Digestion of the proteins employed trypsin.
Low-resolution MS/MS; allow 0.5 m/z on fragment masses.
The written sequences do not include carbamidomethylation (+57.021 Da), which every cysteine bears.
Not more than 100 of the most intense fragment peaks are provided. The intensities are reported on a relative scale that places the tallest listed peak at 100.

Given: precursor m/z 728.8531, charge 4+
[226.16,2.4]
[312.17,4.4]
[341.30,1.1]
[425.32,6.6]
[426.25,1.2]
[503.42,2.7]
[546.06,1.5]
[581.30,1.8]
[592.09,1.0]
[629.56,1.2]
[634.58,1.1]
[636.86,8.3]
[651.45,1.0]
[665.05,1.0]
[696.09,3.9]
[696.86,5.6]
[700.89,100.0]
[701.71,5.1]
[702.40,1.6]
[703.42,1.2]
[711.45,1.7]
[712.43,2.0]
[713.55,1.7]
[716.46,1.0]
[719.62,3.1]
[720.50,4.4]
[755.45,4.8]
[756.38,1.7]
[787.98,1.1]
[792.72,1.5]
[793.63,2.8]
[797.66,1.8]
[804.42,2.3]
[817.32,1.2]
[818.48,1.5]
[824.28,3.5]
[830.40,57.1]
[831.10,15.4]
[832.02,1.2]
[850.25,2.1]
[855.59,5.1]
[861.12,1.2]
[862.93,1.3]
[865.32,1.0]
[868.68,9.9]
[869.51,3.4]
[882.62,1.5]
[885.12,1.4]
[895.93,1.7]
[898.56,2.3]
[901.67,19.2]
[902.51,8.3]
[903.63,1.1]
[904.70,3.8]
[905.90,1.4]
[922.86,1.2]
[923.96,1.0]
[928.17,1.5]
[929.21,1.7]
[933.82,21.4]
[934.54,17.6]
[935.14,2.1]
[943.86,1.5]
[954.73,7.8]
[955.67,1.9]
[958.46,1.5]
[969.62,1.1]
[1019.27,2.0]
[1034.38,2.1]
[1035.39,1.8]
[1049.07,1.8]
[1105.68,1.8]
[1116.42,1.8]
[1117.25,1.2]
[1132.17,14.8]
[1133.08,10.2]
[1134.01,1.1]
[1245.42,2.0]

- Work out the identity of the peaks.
  y21^3+ at 830.40, y24^3+ at 933.82, y23^3+ at 901.67, y19^2+ or b20-H2O^2+ at 1132.17, y22^3+ at 868.68, y16^3+ or b12-H2O^2+ at 636.86, y16^2+ at 954.73, b4 at 425.32, y14^2+ at 855.59, b9^2+ at 503.42, y9 at 1034.38, b4 isotope at 426.25

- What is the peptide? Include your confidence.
  IPVDPKPEEPTSFFYMSEDALEKDK
Match probability: 99%

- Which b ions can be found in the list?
  b4 and b9.